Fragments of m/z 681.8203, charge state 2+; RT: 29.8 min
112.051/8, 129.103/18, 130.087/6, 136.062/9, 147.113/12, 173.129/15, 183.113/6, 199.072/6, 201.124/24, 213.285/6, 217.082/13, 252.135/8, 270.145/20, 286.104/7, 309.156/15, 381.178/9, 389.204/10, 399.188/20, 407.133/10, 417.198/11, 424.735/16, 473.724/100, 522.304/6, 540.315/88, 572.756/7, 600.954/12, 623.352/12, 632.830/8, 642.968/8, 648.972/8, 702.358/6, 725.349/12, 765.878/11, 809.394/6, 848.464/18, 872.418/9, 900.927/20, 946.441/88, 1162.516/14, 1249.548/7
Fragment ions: {"y1-H2O+": 129.103, "y1-NH3+": 130.087, "y1+": 147.113, "a2+": 173.129, "b2-H2O+": 183.113, "int SE-H2O": 199.072, "b2+": 201.124, "int SE": 217.082, "b3-H2O+": 270.145, "a4+": 389.204, "b4-H2O+": 399.188, "int PQT[Phospho]": 407.133, "b4+": 417.198, "y8-H3PO4++": 424.735, "y8++": 473.724, "y5+": 540.315, "y10-H2O++": 572.756, "y6-H3PO4+": 623.352, "p-H3PO4++": 632.830, "b7-H3PO4+": 725.349, "y8-H3PO4+": 848.464, "y8+": 946.441, "y10+": 1162.516, "y11+": 1249.548}
Proposed peptides:
  LSSEPQT[Phospho]PPAQK: high, 99%
Mods: phosphorylation on T7
Molecular formula: C55H92N15O23P
Share of listed intensity explained: 78%
Protein match: Microtubule-associated protein 1A (MAP1A, P78559)
Location: 498-509
Observed mass: 1361.626 Da
Peptide ends: one end was not made by the enzyme
Order not shown by the fragments: S3-E4, P5-T7, P8-Q11

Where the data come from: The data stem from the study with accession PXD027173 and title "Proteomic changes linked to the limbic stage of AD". The sample was obtained from Homo sapiens. Recorded for this sample: material: brain tissue, entorhinal cortex; clinical group: Alzheimer's disease (Braak stage III-IV); extract: Fe(III)-IMAC phosphopeptide enrichment. The digestion used trypsin. How were the spectra acquired? On Q Exactive HF, using HCD.